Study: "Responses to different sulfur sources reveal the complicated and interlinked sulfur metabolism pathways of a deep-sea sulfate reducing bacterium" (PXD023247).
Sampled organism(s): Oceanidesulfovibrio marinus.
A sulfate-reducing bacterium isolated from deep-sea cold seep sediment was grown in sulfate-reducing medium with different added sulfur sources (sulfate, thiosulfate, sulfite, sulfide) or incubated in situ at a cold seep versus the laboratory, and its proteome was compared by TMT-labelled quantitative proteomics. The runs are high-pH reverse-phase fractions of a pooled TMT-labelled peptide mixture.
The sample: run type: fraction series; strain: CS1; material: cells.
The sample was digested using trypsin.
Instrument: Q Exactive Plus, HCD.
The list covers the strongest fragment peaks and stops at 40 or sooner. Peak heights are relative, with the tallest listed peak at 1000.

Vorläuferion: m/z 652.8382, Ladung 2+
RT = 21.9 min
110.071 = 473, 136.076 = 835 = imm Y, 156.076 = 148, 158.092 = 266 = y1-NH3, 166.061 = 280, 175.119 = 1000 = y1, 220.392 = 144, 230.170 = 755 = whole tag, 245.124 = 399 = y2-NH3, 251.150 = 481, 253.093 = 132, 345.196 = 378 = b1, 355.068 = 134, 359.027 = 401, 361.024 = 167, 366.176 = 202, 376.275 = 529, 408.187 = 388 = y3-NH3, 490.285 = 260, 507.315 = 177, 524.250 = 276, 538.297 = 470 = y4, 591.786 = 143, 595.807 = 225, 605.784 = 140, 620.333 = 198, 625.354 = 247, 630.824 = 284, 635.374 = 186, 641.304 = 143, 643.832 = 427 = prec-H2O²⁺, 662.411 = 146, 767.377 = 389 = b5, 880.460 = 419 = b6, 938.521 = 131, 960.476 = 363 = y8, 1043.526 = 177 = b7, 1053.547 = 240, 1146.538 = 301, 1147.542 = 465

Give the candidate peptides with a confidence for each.
[+229.1629]-DTTYGLYSR
How sure: 99%

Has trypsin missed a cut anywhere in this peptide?
Zero.

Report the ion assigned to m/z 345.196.
The m/z 345.196 peak is b1, meaning the first residue (D), charge 1+.

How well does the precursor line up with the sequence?
m/z (calc) = 652.8378; error = +0.6 ppm.